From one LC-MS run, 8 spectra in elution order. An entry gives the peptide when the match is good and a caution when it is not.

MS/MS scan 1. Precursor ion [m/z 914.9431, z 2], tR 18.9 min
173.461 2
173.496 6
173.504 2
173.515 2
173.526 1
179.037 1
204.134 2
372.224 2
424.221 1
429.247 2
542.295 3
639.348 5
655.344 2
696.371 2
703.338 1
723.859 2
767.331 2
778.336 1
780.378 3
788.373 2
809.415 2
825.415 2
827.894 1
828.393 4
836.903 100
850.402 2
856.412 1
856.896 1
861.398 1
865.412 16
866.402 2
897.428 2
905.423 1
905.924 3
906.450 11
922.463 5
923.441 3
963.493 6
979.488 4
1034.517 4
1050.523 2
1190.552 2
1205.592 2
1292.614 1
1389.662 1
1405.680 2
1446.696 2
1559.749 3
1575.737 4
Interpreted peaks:
- 204.13: y_2
- 372.22: y_4
- 429.25: y_5
- 542.30: y_6
- 639.35: y_7
- 696.37: y_8
- 809.42: y_9
- 963.49: y_11
- 1034.52: y_12
- 1205.59: y_14
- 1292.61: y_15
- 1405.68: y_16
- 703.34: y_16(2+)
- 1575.74: y_18
- 788.37: y_18(2+)
- 836.90: y_19(2+)
- 865.41: y_20(2+)
- 424.22: b_5
- 866.40: b_10
- 1190.55: b_14
- 827.89: y_19-18(2+)
- 828.39: y_19-17(2+)
- 856.41: y_20-18(2+)
- 856.90: y_20-17(2+)
- 778.34: b_9-17
- 905.42: b_11-18
Putative peptide: VGPP[+15.9949]GP[+15.9949]SGNAGPP[+15.9949]GPP[+15.9949]GPAGK [toss-up]; else VGP[+15.9949]P[+15.9949]GPSGNAGPP[+15.9949]GPP[+15.9949]GPAGK [long shot]
The fragments leave the site open.

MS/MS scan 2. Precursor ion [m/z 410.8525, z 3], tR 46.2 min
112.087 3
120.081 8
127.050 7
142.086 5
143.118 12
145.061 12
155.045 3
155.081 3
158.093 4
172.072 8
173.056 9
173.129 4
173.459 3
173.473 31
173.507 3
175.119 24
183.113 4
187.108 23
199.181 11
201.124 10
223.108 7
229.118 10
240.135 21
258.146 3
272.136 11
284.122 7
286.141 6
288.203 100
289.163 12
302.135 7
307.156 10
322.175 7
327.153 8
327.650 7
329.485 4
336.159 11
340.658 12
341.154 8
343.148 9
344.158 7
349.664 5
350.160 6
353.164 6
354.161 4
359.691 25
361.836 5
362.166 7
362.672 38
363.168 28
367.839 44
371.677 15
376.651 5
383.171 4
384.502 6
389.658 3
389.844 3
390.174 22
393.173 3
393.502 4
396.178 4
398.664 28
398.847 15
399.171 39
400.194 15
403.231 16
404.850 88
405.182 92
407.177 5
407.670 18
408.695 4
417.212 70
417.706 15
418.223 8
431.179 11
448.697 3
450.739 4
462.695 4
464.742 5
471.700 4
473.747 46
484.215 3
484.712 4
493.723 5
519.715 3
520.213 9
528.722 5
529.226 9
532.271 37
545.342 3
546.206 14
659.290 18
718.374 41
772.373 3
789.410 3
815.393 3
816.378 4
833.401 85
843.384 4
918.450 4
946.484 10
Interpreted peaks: none
Putative peptide: none found

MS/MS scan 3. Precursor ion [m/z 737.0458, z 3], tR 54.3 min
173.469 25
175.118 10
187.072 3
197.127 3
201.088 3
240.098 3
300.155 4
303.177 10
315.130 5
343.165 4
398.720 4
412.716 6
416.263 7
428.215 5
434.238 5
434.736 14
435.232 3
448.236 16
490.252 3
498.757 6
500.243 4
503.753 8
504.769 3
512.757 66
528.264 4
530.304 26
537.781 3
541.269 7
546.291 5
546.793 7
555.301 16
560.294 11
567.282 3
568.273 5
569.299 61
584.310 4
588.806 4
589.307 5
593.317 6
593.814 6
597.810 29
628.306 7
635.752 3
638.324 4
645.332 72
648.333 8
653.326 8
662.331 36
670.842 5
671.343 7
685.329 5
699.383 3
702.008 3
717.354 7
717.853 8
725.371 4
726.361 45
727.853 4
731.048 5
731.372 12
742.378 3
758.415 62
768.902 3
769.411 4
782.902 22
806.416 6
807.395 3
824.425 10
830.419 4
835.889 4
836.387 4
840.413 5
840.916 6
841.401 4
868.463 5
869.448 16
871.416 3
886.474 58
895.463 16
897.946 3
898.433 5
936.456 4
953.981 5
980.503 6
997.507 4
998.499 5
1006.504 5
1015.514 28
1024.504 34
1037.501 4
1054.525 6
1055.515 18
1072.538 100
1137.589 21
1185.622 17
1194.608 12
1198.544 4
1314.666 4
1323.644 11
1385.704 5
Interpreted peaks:
- 175.12: y_1
- 303.18: y_2
- 416.26: y_3
- 530.30: y_4
- 645.33: y_5
- 758.42: y_6
- 886.47: y_7
- 1015.51: y_8
- 1072.54: y_9
- 1185.62: y_10
- 593.32: y_10(2+)
- 1314.67: y_11
- 1385.70: y_12
- 638.32: b_5
- 824.43: b_7
- 412.72: b_7(2+)
- 895.46: b_8
- 448.24: b_8(2+)
- 1024.50: b_9
- 512.76: b_9(2+)
- 1137.59: b_10
- 569.30: b_10(2+)
- 1194.61: b_11
- 597.81: b_11(2+)
- 1323.64: b_12
- 662.33: b_12(2+)
- 726.36: b_13(2+)
- 782.90: b_14(2+)
- 840.41: b_15(2+)
- 953.98: b_17(2+)
- 628.31: y_5-17
- 868.46: y_7-18
- 869.45: y_7-17
- 434.74: y_7-18(2+)
- 997.51: y_8-18
- 998.50: y_8-17
- 1054.53: y_9-18
- 1055.52: y_9-17
- 528.26: y_9-17(2+)
- 584.31: y_10-18(2+)
- 435.23: b_3-17
- 806.42: b_7-18
- 807.40: b_7-17
- 1006.50: b_9-18
- 503.75: b_9-18(2+)
- 560.29: b_10-18(2+)
- 588.81: b_11-18(2+)
- 653.33: b_12-18(2+)
- 717.35: b_13-18(2+)
- 717.85: b_13-17(2+)
- 731.05: p-18(3+)
- 731.37: p-17(3+)
- 187.07: internal AD
- 201.09: internal AE
- 300.16: internal VAE
- 315.13: internal GEQ
- 428.22: internal LGEQ
- 589.31: b_11-18(2+) isotope
- 593.81: y_10(2+) isotope
- 840.92: b_15(2+) isotope
Putative peptide: KK[+58.0055]HADSVAELGEQIDNLQR [long shot]; else K[+58.0055]KHADSVAELGEQIDNLQR [long shot]
The fragments leave the site open.

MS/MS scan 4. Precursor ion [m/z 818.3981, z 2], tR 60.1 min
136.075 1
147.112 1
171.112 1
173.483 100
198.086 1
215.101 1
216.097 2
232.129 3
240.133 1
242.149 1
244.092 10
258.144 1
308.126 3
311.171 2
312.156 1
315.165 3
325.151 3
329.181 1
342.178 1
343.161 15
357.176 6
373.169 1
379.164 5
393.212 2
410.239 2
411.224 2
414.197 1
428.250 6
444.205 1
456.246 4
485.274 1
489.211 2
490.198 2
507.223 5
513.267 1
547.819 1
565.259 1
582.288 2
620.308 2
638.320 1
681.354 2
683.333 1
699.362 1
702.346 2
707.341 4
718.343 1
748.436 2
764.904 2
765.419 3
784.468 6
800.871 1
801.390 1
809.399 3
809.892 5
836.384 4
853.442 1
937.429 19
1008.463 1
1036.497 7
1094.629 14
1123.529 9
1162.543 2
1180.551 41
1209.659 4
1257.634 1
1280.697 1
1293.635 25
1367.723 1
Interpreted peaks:
- 147.11: y_1
- 308.13: y_2
- 379.16: y_3
- 507.22: y_4
- 620.31: y_5
- 707.34: y_6
- 836.38: y_7
- 937.43: y_8
- 1036.50: y_9
- 1123.53: y_10
- 1180.55: y_11
- 1293.64: y_12
- 215.10: b_2
- 343.16: b_3
- 456.25: b_4
- 513.27: b_5
- 699.36: b_7
- 1257.63: b_12
- 489.21: y_4-18
- 490.20: y_4-17
- 1162.54: y_11-18
- 638.32: y_12-18(2+)
- 702.35: y_13-18(2+)
- 325.15: b_3-18
- 582.29: b_6-18
- 681.35: b_7-18
- 315.17: a_3
- 428.25: a_4
- 485.27: a_5
- 809.40: p-18(2+)
- 809.89: p-17(2+)
- 171.11: internal IG
- 216.10: internal N[+0.9840]Q-28
- 240.13: internal IGS-18
- 242.15: internal QI
- 244.09: internal N[+0.9840]Q
- 258.14: internal IGS
- 311.17: internal SIQ-18
- 329.18: internal SIQ
- 357.18: internal N[+0.9840]QI
- 414.20: internal N[+0.9840]QIG
Putative peptide: VN[+0.9840]QIGSVTESIQAC[+58.0055]K [likely]; else VN[+0.9840]QIGSVTESLQAC[+58.0055]K [long shot]
Leucine and isoleucine cannot be told apart here.

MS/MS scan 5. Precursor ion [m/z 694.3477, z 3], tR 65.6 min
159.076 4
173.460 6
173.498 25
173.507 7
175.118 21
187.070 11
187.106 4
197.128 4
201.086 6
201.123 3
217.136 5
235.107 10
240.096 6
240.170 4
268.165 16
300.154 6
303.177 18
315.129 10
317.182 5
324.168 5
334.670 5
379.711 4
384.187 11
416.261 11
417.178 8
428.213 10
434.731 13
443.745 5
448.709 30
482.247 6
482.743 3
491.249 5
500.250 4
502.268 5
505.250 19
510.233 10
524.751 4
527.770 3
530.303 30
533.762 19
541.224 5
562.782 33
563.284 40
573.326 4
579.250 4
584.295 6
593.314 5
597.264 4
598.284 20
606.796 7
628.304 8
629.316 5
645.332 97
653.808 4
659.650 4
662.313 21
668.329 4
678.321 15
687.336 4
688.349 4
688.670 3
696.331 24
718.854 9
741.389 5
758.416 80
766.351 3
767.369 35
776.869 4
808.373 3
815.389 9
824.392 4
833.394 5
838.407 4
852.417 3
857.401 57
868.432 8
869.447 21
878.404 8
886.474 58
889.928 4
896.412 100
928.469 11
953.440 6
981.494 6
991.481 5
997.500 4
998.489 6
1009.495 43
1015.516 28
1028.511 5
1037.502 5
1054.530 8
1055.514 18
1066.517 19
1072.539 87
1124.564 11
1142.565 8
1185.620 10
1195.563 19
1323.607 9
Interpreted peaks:
- 175.12: y_1
- 303.18: y_2
- 416.26: y_3
- 530.30: y_4
- 645.33: y_5
- 758.42: y_6
- 379.71: y_6(2+)
- 886.47: y_7
- 443.75: y_7(2+)
- 1015.52: y_8
- 1072.54: y_9
- 1185.62: y_10
- 593.31: y_10(2+)
- 324.17: b_2
- 510.23: b_4
- 597.26: b_5
- 696.33: b_6
- 767.37: b_7
- 384.19: b_7(2+)
- 896.41: b_8
- 448.71: b_8(2+)
- 1009.50: b_9
- 505.25: b_9(2+)
- 1066.52: b_10
- 533.76: b_10(2+)
- 1195.56: b_11
- 598.28: b_11(2+)
- 1323.61: b_12
- 662.31: b_12(2+)
- 718.85: b_13(2+)
- 833.39: b_15(2+)
- 889.93: b_16(2+)
- 628.30: y_5-17
- 741.39: y_6-17
- 869.45: y_7-17
- 434.73: y_7-18(2+)
- 997.50: y_8-18
- 998.49: y_8-17
- 1054.53: y_9-18
- 1055.51: y_9-17
- 527.77: y_9-18(2+)
- 579.25: b_5-18
- 678.32: b_6-18
- 878.40: b_8-18
- 991.48: b_9-18
- 824.39: b_15-18(2+)
- 981.49: a_9
- 688.35: p-18(3+)
- 688.67: p-17(3+)
- 159.08: internal AD-28
- 187.07: internal AD
- 187.11: internal SV
- 201.09: internal AE
- 300.15: internal VAE
- 315.13: internal GEQ
- 428.21: internal LGEQ
Putative peptide: K[+58.0055]HADSVAELGEQIDNLQR [likely]

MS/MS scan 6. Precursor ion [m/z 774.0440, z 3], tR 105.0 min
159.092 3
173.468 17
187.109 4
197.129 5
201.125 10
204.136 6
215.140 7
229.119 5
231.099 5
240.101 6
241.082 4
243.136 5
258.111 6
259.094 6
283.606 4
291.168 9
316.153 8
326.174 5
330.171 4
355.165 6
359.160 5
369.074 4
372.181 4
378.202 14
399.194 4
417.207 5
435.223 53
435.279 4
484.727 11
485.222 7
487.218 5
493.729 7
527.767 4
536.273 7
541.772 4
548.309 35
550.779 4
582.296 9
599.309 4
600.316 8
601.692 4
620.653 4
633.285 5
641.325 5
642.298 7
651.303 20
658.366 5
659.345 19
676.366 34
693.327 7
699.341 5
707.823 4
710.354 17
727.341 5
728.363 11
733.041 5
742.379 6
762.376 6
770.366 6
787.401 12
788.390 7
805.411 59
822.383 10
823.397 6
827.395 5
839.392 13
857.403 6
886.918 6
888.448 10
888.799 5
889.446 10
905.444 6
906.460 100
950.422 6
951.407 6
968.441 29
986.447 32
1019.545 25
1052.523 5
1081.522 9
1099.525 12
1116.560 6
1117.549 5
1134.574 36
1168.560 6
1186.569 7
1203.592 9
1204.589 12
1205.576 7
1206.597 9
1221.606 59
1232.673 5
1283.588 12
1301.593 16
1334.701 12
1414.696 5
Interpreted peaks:
- 204.14: y_2
- 291.17: y_3
- 378.20: y_4
- 435.22: y_5
- 548.31: y_6
- 676.37: y_7
- 805.41: y_8
- 906.46: y_9
- 1019.55: y_10
- 1134.57: y_11
- 1221.61: y_12
- 1334.70: y_13
- 487.22: b_4
- 728.36: b_6
- 857.40: b_7
- 986.45: b_8
- 493.73: b_8(2+)
- 1186.57: b_10
- 1301.59: b_11
- 651.30: b_11(2+)
- 886.92: b_15(2+)
- 187.11: y_2-17
- 659.35: y_7-17
- 330.17: y_7-17(2+)
- 787.40: y_8-18
- 788.39: y_8-17
- 888.45: y_9-18
- 1116.56: y_11-18
- 1117.55: y_11-17
- 1203.59: y_12-18
- 1204.59: y_12-17
- 355.17: b_3-18
- 582.30: b_5-18
- 710.35: b_6-18
- 839.39: b_7-18
- 968.44: b_8-18
- 484.73: b_8-18(2+)
- 1081.52: b_9-18
- 1168.56: b_10-18
- 1283.59: b_11-18
- 642.30: b_11-18(2+)
- 197.13: internal LT-18
- 201.13: internal IS
- 215.14: internal LT
- 229.12: internal DL
- 231.10: internal TE
- 240.10: internal QE-18
- 241.08: internal EE-18
- 243.14: internal EI
- 258.11: internal QE
- 259.09: internal EE
- 316.15: internal ISD
- 359.16: internal TEQ
- 372.18: internal EEI
- 889.45: y_9-18 isotope
Putative peptide: EN[+0.9840]KNLQEEISDLTEQLGSSGK [likely]; else ENKN[+0.9840]LQEEISDLTEQLGSSGK [long shot]
The fragments leave the site open.

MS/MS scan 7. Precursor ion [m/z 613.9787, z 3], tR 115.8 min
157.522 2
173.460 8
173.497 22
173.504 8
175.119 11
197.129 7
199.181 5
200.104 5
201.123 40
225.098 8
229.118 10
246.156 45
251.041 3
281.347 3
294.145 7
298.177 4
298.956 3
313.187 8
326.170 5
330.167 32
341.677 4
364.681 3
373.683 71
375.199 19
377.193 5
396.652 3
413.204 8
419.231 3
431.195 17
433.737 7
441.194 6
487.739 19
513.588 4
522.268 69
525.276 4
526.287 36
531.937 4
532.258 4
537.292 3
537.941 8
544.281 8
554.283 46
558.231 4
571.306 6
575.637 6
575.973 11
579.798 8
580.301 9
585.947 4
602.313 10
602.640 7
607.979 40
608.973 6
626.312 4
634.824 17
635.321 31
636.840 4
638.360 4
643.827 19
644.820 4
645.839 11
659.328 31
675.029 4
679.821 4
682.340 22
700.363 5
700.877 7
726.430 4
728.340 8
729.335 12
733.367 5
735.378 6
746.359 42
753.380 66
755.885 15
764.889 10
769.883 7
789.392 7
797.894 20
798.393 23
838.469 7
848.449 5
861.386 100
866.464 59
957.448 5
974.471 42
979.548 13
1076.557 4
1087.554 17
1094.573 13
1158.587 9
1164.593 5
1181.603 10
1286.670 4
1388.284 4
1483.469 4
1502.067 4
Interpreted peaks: none
Putative peptide: not identified

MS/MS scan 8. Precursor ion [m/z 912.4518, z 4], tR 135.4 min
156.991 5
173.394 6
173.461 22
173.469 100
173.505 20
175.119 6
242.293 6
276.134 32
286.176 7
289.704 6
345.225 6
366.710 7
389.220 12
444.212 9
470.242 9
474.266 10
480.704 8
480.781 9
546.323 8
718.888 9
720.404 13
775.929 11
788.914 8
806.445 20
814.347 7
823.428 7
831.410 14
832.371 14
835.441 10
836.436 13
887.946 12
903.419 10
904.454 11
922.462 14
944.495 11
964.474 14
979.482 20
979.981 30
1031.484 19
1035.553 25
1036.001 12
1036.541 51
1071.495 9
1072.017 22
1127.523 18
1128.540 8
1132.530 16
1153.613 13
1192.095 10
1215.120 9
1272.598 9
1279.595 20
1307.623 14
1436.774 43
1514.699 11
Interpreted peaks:
- 175.12: y_1
- 345.23: y_3
- 474.27: y_4
- 720.40: y_6
- 835.44: y_7
- 964.47: y_8
- 1127.52: y_9
- 1514.70: y_13
- 1036.00: y_18(2+)
- 1071.50: y_19(2+)
- 1192.10: y_21(2+)
- 922.46: b_7
- 1035.55: b_8
- 904.45: b_7-18
- 836.44: b_14-17(2+)
- 389.22: internal QFL
- 470.24: internal PMLQ
Putative peptide: KIEFEQFLPMLQAISNNKDQGSYEDFVEGLR with an M+1 precursor [very likely]

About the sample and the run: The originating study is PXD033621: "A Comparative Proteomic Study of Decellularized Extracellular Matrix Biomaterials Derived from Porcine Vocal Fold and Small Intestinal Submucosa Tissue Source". The specimen is from Sus scrofa. Vocal fold dECM made by NaCl lysis, nuclease and isopropanol washes, then cryomilling. Lysates run as a single stacking gel band, reduced with DTT, alkylated with iodoacetic acid, trypsin digested. Nano-LC C18 3 h gradient, Orbitrap Fusion, HCD top speed. Recorded for this sample: material: vocal fold; treatment: native (not decellularized). Protease used: trypsin. The measurements were made on Orbitrap Fusion.